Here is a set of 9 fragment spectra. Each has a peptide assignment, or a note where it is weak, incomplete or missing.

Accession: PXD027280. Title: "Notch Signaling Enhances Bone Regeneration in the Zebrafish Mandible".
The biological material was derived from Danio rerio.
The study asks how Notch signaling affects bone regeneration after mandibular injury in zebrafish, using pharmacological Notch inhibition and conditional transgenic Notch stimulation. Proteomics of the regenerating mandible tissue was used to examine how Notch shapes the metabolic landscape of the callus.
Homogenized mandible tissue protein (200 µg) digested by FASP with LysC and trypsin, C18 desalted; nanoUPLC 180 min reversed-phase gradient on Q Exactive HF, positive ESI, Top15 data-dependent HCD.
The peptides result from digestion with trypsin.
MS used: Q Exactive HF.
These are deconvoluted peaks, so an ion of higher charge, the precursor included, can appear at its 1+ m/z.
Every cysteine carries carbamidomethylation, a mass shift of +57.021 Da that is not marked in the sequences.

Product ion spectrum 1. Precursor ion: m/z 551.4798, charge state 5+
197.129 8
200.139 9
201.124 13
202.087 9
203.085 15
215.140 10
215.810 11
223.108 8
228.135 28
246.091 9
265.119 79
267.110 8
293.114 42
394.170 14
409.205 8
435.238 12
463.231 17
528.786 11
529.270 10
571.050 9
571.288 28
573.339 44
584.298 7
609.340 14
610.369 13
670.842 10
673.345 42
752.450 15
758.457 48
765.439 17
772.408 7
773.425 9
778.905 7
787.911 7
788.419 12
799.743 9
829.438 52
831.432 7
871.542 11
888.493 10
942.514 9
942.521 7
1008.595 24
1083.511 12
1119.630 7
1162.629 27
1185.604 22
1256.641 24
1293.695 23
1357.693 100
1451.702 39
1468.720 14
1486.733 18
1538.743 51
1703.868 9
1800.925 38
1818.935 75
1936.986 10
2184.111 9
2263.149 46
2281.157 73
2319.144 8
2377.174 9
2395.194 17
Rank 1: GVAM[Oxidation]NPVEHPFGGGNHQHIGKPSTIR, 55% or GVAMNPVEHPFGGGNH[Oxidation]QHIGKPSTIR, 5%
Same sequence; the site is what is uncertain.
Neutral mass: 2752.363 Da
Annotated peaks (first sequence):
197.129 8 unknown
200.139 9 a3
201.124 13 unknown
202.087 9 unknown
203.085 15 unknown
215.140 10 unknown
215.810 11 unknown
223.108 8 unknown
228.135 28 b3
246.091 9 unknown
265.119 79 unknown
267.110 8 unknown
293.114 42 unknown
394.170 14 unknown
409.205 8 unknown
435.238 12 unknown
463.231 17 unknown
528.786 11 unknown
529.270 10 unknown
571.050 9 unknown
571.288 28 unknown
573.339 44 y5
584.298 7 unknown
609.340 14 unknown
610.369 13 unknown
670.842 10 unknown
673.345 42 unknown
752.450 15 unknown
758.457 48 y7
765.439 17 unknown
772.408 7 unknown
773.425 9 unknown
778.905 7 unknown
787.911 7 unknown
788.419 12 unknown
799.743 9 unknown
829.438 52 unknown
831.432 7 unknown
871.542 11 y8
888.493 10 unknown
942.514 9 unknown
942.521 7 unknown
1008.595 24 y9
1083.511 12 unknown
1119.630 7 y10-NH3
1162.629 27 unknown
1185.604 22 unknown
1256.641 24 unknown
1293.695 23 unknown
1357.693 100 unknown
1451.702 39 unknown
1468.720 14 unknown
1486.733 18 unknown
1538.743 51 unknown
1703.868 9 unknown
1800.925 38 unknown
1818.935 75 unknown
1936.986 10 unknown
2184.111 9 unknown
2263.149 46 unknown
2281.157 73 unknown
2319.144 8 unknown
2377.174 9 unknown
2395.194 17 unknown

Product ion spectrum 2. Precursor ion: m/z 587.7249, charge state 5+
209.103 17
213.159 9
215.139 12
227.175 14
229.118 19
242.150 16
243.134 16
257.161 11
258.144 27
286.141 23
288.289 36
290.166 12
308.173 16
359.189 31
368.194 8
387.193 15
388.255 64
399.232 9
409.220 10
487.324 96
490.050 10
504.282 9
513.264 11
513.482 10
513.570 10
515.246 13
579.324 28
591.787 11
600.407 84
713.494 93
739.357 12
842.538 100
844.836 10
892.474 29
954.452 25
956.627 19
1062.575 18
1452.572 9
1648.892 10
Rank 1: AHVTLGCSAGVEAVQTGLDLLEILVLQK, 90%
Error: -0.5 ppm
Neutral mass: 2933.588 Da
Annotated peaks:
209.103 17 b2
213.159 9 internal LV
215.139 12 internal TL
227.175 14 internal LL
229.118 19 internal VE
242.150 16 internal LQ
243.134 16 internal LE
257.161 11 y2-H2O
258.144 27 y2-NH3
286.141 23 internal GVE
288.289 36 unknown
290.166 12 b6++
308.173 16 b3
359.189 31 unknown
368.194 8 unknown
387.193 15 unknown
388.255 64 y3
399.232 9 unknown
409.220 10 b4
487.324 96 y4
490.050 10 unknown
504.282 9 unknown
513.264 11 unknown
513.482 10 unknown
513.570 10 unknown
515.246 13 unknown
579.324 28 b6
591.787 11 b12++
600.407 84 y5
713.494 93 y6
739.357 12 b7
842.538 100 y7
844.836 10 unknown
892.474 29 unknown
954.452 25 b10
956.627 19 unknown
1062.575 18 unknown
1452.572 9 unknown
1648.892 10 unknown

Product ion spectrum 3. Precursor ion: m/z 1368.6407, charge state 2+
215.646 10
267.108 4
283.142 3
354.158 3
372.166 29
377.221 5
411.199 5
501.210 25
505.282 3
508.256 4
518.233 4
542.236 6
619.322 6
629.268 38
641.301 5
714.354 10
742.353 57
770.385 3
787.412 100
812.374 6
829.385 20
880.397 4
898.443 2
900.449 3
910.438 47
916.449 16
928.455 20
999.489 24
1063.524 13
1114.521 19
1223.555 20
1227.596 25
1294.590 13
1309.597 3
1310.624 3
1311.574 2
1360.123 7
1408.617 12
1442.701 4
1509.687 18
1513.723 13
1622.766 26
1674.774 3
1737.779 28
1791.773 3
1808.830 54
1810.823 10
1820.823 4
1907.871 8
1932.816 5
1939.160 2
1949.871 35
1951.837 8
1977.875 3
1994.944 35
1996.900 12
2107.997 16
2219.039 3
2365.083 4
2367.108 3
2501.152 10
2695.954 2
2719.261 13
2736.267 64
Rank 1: AYHEQLSVADITNACFEPANQMVK, 99%
Error: -0.5 ppm
Neutral mass: 2735.267 Da
Annotated peaks:
215.646 10 unknown
267.108 4 internal HE
283.142 3 internal PAN
354.158 3 b3-H2O
372.166 29 b3
377.221 5 y3
411.199 5 internal PANQ
501.210 25 b4
505.282 3 y4
508.256 4 unknown
518.233 4 unknown
542.236 6 internal PANQM
619.322 6 y5
629.268 38 b5
641.301 5 unknown
714.354 10 a6
742.353 57 b6
770.385 3 y7-NH3
787.412 100 y7
812.374 6 unknown
829.385 20 b7
880.397 4 unknown
898.443 2 y8-H2O
900.449 3 unknown
910.438 47 b8-H2O
916.449 16 y8
928.455 20 b8
999.489 24 b9
1063.524 13 y9
1114.521 19 b10
1223.555 20 y10
1227.596 25 b11
1294.590 13 y11
1309.597 3 unknown
1310.624 3 b12-H2O
1311.574 2 unknown
1360.123 7 prec-NH3++
1408.617 12 y12
1442.701 4 b13
1509.687 18 y13
1513.723 13 b14
1622.766 26 y14
1674.774 3 unknown
1737.779 28 y15
1791.773 3 unknown
1808.830 54 y16
1810.823 10 unknown
1820.823 4 b16
1907.871 8 y17
1932.816 5 b17-NH3
1939.160 2 unknown
1949.871 35 b17
1951.837 8 unknown
1977.875 3 unknown
1994.944 35 y18
1996.900 12 unknown
2107.997 16 y19
2219.039 3 y20-NH3
2365.083 4 y21
2367.108 3 unknown
2501.152 10 unknown
2695.954 2 unknown
2719.261 13 unknown
2736.267 64 prec

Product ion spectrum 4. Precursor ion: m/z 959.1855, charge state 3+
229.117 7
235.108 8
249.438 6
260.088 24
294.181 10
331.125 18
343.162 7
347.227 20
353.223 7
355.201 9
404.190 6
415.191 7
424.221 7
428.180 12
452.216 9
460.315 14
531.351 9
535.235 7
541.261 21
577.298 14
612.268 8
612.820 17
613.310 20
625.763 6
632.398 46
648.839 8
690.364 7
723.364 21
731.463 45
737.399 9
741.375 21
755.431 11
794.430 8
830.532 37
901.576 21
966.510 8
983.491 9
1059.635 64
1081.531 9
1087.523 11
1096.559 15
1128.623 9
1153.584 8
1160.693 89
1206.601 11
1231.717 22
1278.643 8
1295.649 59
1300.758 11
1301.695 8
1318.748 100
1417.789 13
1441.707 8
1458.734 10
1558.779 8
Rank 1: SGDAPITVNQLGAAYVSATTGAVVTALSLK, 99%
Error: +0.3 ppm
Neutral mass: 2874.535 Da
Annotated peaks:
229.117 7 unknown
235.108 8 internal AY
249.438 6 unknown
260.088 24 b3
294.181 10 unknown
331.125 18 b4
343.162 7 unknown
347.227 20 y3
353.223 7 unknown
355.201 9 unknown
404.190 6 unknown
415.191 7 unknown
424.221 7 unknown
428.180 12 b5
452.216 9 unknown
460.315 14 y4
531.351 9 y5
535.235 7 unknown
541.261 21 b6
577.298 14 unknown
612.268 8 unknown
612.820 17 unknown
613.310 20 unknown
625.763 6 unknown
632.398 46 y6
648.839 8 unknown
690.364 7 unknown
723.364 21 b8-H2O
731.463 45 y7
737.399 9 unknown
741.375 21 b8
755.431 11 unknown
794.430 8 unknown
830.532 37 y8
901.576 21 y9
966.510 8 unknown
983.491 9 b10
1059.635 64 y11
1081.531 9 unknown
1087.523 11 unknown
1096.559 15 b11
1128.623 9 unknown
1153.584 8 b12
1160.693 89 y12
1206.601 11 b13-H2O
1231.717 22 y13
1278.643 8 b14-NH3
1295.649 59 b14
1300.758 11 y14-H2O
1301.695 8 unknown
1318.748 100 y14
1417.789 13 unknown
1441.707 8 b15-NH3
1458.734 10 b15
1558.779 8 unknown

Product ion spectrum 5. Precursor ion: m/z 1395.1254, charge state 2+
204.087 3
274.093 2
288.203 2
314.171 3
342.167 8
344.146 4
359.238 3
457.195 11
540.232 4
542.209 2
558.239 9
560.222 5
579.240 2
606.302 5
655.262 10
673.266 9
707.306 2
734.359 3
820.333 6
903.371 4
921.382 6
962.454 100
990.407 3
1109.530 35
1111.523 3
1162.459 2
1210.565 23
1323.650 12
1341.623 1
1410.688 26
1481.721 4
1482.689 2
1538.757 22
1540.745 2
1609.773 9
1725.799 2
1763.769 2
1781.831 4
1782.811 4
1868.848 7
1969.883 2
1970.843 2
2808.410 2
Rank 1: [Acetyl]-ADLDTDFTSGDAGASLTFPMQCSALR, 99%
Error: +1.5 ppm
Neutral mass: 2788.236 Da
Annotated peaks:
204.087 3 unknown
274.093 2 unknown
288.203 2 y2
314.171 3 a3
342.167 8 b3
344.146 4 internal DLD
359.238 3 y3
457.195 11 b4
540.232 4 b5-H2O
542.209 2 unknown
558.239 9 b5
560.222 5 unknown
579.240 2 unknown
606.302 5 y5
655.262 10 b6-H2O
673.266 9 b6
707.306 2 unknown
734.359 3 y6
820.333 6 b7
903.371 4 b8-H2O
921.382 6 b8
962.454 100 y8
990.407 3 b9-H2O
1109.530 35 y9
1111.523 3 unknown
1162.459 2 b11-H2O
1210.565 23 y10
1323.650 12 y11
1341.623 1 unknown
1410.688 26 y12
1481.721 4 y13
1482.689 2 unknown
1538.757 22 y14
1540.745 2 unknown
1609.773 9 y15
1725.799 2 unknown
1763.769 2 unknown
1781.831 4 y17
1782.811 4 unknown
1868.848 7 y18
1969.883 2 y19
1970.843 2 unknown
2808.410 2 unknown

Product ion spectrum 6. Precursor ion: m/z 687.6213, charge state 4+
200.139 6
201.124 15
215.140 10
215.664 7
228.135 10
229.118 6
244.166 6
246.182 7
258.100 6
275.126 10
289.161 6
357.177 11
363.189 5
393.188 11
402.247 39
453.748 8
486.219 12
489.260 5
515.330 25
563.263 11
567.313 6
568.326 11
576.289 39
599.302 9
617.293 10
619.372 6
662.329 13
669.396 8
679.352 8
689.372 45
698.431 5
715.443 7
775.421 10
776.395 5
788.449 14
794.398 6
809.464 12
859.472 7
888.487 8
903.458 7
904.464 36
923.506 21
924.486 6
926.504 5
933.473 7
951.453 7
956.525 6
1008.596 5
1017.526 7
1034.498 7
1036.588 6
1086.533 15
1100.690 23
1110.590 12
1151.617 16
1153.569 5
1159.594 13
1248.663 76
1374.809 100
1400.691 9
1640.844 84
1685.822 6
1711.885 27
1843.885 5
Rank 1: RKPADLQNLAPGTHPPFITFNGEVK, 90%
Error: +0.2 ppm
Neutral mass: 2746.456 Da
Annotated peaks:
200.139 6 unknown
201.124 15 unknown
215.140 10 unknown
215.664 7 unknown
228.135 10 unknown
229.118 6 unknown
244.166 6 unknown
246.182 7 y2
258.100 6 unknown
275.126 10 unknown
289.161 6 unknown
357.177 11 internal DLQ
363.189 5 unknown
393.188 11 internal PGTH
402.247 39 unknown
453.748 8 b8-NH3++
486.219 12 unknown
489.260 5 unknown
515.330 25 unknown
563.263 11 unknown
567.313 6 unknown
568.326 11 b5
576.289 39 unknown
599.302 9 unknown
617.293 10 unknown
619.372 6 unknown
662.329 13 unknown
669.396 8 unknown
679.352 8 unknown
689.372 45 unknown
698.431 5 unknown
715.443 7 unknown
775.421 10 unknown
776.395 5 y7-H2O
788.449 14 unknown
794.398 6 y7
809.464 12 b7
859.472 7 unknown
888.487 8 unknown
903.458 7 unknown
904.464 36 unknown
923.506 21 b8
924.486 6 unknown
926.504 5 unknown
933.473 7 unknown
951.453 7 unknown
956.525 6 unknown
1008.596 5 a9
1017.526 7 unknown
1034.498 7 unknown
1036.588 6 b9
1086.533 15 unknown
1100.690 23 unknown
1110.590 12 unknown
1151.617 16 y10
1153.569 5 unknown
1159.594 13 unknown
1248.663 76 y11
1374.809 100 unknown
1400.691 9 unknown
1640.844 84 y15
1685.822 6 unknown
1711.885 27 y16
1843.885 5 unknown

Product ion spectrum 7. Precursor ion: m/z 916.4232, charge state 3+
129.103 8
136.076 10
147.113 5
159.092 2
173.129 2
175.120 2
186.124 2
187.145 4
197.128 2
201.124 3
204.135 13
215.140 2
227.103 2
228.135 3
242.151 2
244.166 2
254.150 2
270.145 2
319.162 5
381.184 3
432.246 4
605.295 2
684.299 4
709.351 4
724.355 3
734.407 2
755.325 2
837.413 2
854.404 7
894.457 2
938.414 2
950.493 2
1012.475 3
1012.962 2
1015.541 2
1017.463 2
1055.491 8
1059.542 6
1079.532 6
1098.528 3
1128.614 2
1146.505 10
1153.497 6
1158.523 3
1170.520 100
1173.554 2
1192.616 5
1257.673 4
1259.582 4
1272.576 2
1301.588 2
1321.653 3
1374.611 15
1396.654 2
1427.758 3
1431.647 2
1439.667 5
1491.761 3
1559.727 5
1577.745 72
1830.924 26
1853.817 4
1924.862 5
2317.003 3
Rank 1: RGFGFVEFDDPRDAEDAVYELDGK, 90%
Error: -1.2 ppm
Neutral mass: 2746.248 Da
Annotated peaks:
129.103 8 y1-H2O
136.076 10 immonium Y
147.113 5 y1
159.092 2 unknown
173.129 2 unknown
175.120 2 unknown
186.124 2 y2-H2O
187.145 4 unknown
197.128 2 unknown
201.124 3 unknown
204.135 13 y2
215.140 2 unknown
227.103 2 unknown
228.135 3 unknown
242.151 2 unknown
244.166 2 unknown
254.150 2 unknown
270.145 2 unknown
319.162 5 y3
381.184 3 unknown
432.246 4 y4
605.295 2 y11++
684.299 4 internal PRDAED
709.351 4 unknown
724.355 3 y6
734.407 2 unknown
755.325 2 unknown
837.413 2 unknown
854.404 7 unknown
894.457 2 y8
938.414 2 unknown
950.493 2 unknown
1012.475 3 b18++
1012.962 2 unknown
1015.541 2 unknown
1017.463 2 unknown
1055.491 8 b9
1059.542 6 unknown
1079.532 6 unknown
1098.528 3 unknown
1128.614 2 unknown
1146.505 10 unknown
1153.497 6 b10-NH3
1158.523 3 b20++
1170.520 100 b10
1173.554 2 unknown
1192.616 5 unknown
1257.673 4 unknown
1259.582 4 unknown
1272.576 2 b22++
1301.588 2 unknown
1321.653 3 unknown
1374.611 15 unknown
1396.654 2 unknown
1427.758 3 unknown
1431.647 2 unknown
1439.667 5 unknown
1491.761 3 unknown
1559.727 5 y14-H2O
1577.745 72 y14
1830.924 26 unknown
1853.817 4 b16
1924.862 5 b17
2317.003 3 unknown

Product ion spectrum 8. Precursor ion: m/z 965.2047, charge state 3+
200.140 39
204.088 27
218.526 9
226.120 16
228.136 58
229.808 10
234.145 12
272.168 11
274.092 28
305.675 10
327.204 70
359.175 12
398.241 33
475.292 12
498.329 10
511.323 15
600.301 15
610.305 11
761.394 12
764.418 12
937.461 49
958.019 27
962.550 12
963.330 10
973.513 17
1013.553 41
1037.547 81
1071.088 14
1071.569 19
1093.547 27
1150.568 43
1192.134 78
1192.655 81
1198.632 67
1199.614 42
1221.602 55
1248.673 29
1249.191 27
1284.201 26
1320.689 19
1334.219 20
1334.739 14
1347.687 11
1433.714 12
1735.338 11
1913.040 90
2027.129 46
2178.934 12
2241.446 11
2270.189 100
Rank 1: NIVAILEDLPSLRPPIDHLCELLPR, 90%
Error: +0.9 ppm
Neutral mass: 2892.592 Da
Annotated peaks:
200.140 39 a2
204.088 27 unknown
218.526 9 unknown
226.120 16 unknown
228.136 58 b2
229.808 10 unknown
234.145 12 unknown
272.168 11 y2
274.092 28 unknown
305.675 10 unknown
327.204 70 b3
359.175 12 unknown
398.241 33 b4
475.292 12 unknown
498.329 10 unknown
511.323 15 b5
600.301 15 unknown
610.305 11 unknown
761.394 12 unknown
764.418 12 unknown
937.461 49 unknown
958.019 27 unknown
962.550 12 unknown
963.330 10 unknown
973.513 17 unknown
1013.553 41 y17++
1037.547 81 y8
1071.088 14 y18++
1071.569 19 unknown
1093.547 27 unknown
1150.568 43 unknown
1192.134 78 y20++
1192.655 81 unknown
1198.632 67 b21++
1199.614 42 unknown
1221.602 55 unknown
1248.673 29 y21++
1249.191 27 unknown
1284.201 26 y22++
1320.689 19 unknown
1334.219 20 unknown
1334.739 14 unknown
1347.687 11 unknown
1433.714 12 unknown
1735.338 11 unknown
1913.040 90 y16
2027.129 46 unknown
2178.934 12 unknown
2241.446 11 unknown
2270.189 100 y19

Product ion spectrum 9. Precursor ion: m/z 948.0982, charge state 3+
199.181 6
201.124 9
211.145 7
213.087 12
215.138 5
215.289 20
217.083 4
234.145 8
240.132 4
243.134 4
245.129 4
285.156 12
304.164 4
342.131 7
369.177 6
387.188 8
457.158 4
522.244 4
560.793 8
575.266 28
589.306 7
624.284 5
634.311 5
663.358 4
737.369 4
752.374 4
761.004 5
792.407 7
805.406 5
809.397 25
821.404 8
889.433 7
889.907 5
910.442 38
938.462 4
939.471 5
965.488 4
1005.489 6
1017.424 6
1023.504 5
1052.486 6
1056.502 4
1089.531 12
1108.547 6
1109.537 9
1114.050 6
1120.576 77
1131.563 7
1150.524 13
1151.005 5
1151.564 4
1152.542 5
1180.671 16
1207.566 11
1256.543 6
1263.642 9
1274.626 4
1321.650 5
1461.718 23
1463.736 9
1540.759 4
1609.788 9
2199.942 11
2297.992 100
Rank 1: DAVTLSWYEPDEDGGSPITGYWVER, 90%
Error: -1.5 ppm
Neutral mass: 2841.273 Da
Annotated peaks:
199.181 6 unknown
201.124 9 unknown
211.145 7 unknown
213.087 12 unknown
215.138 5 unknown
215.289 20 unknown
217.083 4 unknown
234.145 8 unknown
240.132 4 unknown
243.134 4 unknown
245.129 4 unknown
285.156 12 unknown
304.164 4 y2
342.131 7 internal EPD
369.177 6 b4-H2O
387.188 8 b4
457.158 4 internal PDED
522.244 4 unknown
560.793 8 y9++
575.266 28 unknown
589.306 7 y4
624.284 5 unknown
634.311 5 unknown
663.358 4 unknown
737.369 4 unknown
752.374 4 y5
761.004 5 unknown
792.407 7 unknown
805.406 5 unknown
809.397 25 y6
821.404 8 unknown
889.433 7 unknown
889.907 5 unknown
910.442 38 y7
938.462 4 unknown
939.471 5 unknown
965.488 4 unknown
1005.489 6 unknown
1017.424 6 unknown
1023.504 5 unknown
1052.486 6 unknown
1056.502 4 unknown
1089.531 12 unknown
1108.547 6 unknown
1109.537 9 unknown
1114.050 6 unknown
1120.576 77 y9
1131.563 7 unknown
1150.524 13 unknown
1151.005 5 unknown
1151.564 4 unknown
1152.542 5 unknown
1180.671 16 unknown
1207.566 11 unknown
1256.543 6 unknown
1263.642 9 unknown
1274.626 4 unknown
1321.650 5 y12
1461.718 23 unknown
1463.736 9 unknown
1540.759 4 unknown
1609.788 9 unknown
2199.942 11 unknown
2297.992 100 unknown